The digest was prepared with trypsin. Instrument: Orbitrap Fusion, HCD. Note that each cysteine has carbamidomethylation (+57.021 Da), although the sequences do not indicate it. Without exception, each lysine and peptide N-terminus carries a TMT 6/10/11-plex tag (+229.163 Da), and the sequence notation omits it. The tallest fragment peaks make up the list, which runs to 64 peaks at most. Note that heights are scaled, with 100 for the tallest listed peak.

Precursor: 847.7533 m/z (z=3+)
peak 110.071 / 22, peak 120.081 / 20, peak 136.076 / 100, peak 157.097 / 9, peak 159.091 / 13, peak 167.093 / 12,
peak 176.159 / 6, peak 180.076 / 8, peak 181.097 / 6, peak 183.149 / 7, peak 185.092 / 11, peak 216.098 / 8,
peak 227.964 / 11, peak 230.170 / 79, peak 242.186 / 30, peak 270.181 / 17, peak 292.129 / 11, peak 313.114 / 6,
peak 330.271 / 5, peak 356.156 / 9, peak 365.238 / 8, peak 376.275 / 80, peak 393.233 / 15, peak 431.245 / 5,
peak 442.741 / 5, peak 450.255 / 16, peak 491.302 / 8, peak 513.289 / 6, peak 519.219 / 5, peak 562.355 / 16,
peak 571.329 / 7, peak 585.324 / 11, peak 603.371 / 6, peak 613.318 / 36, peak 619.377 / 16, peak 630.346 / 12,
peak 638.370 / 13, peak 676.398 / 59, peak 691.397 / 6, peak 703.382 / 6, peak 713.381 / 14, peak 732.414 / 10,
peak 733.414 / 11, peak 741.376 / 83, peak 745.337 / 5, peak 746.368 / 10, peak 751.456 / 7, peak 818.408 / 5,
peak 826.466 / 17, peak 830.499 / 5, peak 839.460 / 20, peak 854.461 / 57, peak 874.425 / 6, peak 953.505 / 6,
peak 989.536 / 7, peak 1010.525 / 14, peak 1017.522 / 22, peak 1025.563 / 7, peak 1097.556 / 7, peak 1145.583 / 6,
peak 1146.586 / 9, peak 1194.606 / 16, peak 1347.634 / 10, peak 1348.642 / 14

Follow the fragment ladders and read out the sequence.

The precursor m/z of 847.7533 at charge 3+ translates to a neutral mass of 2540.238 Da.

For the y series, read from the C-terminus and start from water plus a proton (19.018):
y1 376.275: +357.257 = K(+229.16)
y2 562.355: +186.080 = W
y3 619.377: +57.022 = G
y4 676.398: +57.021 = G
y5 839.460: +163.062 = Y
y6 953.505: +114.045 = N
y7 1010.525: +57.020 = G
y8 1097.556: +87.031 = S
y9 1194.606: +97.050 = P
Delta mass, final y ion to intact peptide (MH+): 1346.64 = an unresolved gap

b series | from N-terminus | start H+ (1.007):
b1 393.233: +392.226 = Y with the terminal +229.16
b2 450.255: +57.022 = G
b3 613.318: +163.063 = Y
b4 741.376: +128.058 = Q
b5 854.461: +113.085 = L/I
b6 1017.522: +163.061 = Y
b7 1145.583: +128.061 = Q
b9 1347.634: +202.051 = a gap that fits D + S (order open)

These singly charged ions give only part of the sequence: YGYQLYQ<202.051>PSGNYGGWK. Any L could be I.

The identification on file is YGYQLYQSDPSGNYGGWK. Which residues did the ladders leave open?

The gap of 202.051 is SD, calculated 202.059.
Peptide mass: 2540.238 Da (calculated).

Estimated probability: 0.99
What each peak is: 376.28: y1 | 562.36: y2 | 619.38: y3 | 676.40: y4 | 839.46: y5 | 953.51: y6 | 1010.53: y7 | 1097.56: y8 | 1194.61: y9 | 393.23: b1 | 450.26: b2 | 613.32: b3 | 741.38: b4 | 854.46: b5 | 1017.52: b6 | 1145.58: b7 | 1347.63: b9 | 365.24: a1 | 585.32: a3 | 713.38: a4 | 826.47: a5 | 157.10: internal-PS-CO | 185.09: internal-PS | 216.10: internal-QS | 292.13: internal-YQ | 356.16: internal-PSGN | 519.22: internal-PSGNY | 136.08: Y immonium | 159.09: W immonium | 230.17: intact tag | 1146.59: b7 iso1 | 1348.64: b9 iso1